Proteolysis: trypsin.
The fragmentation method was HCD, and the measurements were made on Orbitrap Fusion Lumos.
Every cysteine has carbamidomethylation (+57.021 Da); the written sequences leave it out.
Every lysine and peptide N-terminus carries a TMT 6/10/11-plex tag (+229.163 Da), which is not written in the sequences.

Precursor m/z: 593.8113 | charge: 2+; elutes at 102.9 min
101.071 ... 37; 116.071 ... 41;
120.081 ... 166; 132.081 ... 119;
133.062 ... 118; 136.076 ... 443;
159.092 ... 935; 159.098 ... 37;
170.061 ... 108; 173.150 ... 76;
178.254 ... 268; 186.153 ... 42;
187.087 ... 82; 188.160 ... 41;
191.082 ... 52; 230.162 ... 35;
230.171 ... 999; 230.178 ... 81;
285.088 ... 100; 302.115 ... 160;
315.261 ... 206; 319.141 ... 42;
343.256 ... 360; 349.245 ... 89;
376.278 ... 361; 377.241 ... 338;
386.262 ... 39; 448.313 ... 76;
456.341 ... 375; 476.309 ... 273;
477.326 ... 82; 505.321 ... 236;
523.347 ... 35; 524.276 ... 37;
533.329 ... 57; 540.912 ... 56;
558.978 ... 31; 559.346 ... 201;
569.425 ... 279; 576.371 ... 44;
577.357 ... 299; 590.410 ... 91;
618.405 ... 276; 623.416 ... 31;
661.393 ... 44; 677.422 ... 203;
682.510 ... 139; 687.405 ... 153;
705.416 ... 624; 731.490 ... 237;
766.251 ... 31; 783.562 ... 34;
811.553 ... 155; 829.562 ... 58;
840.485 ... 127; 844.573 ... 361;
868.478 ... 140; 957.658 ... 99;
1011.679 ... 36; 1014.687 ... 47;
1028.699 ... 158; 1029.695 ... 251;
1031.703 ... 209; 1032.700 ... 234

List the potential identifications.
FVTQYWN, secure, 98%

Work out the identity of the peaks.
whole tag 230.171; imm. W 159.092; b4 705.416; imm. Y 136.076; b1 377.241; b3 577.357; b2 476.309; a4 677.422; b3-H2O 559.346; imm. F 120.081; y2-NH3 302.115; b4-H2O 687.405; b5 868.478; a5 840.485; y1 133.062; a1 349.245; a2 448.313; y2 319.141; imm. Q 101.071

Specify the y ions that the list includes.
y1 and y2.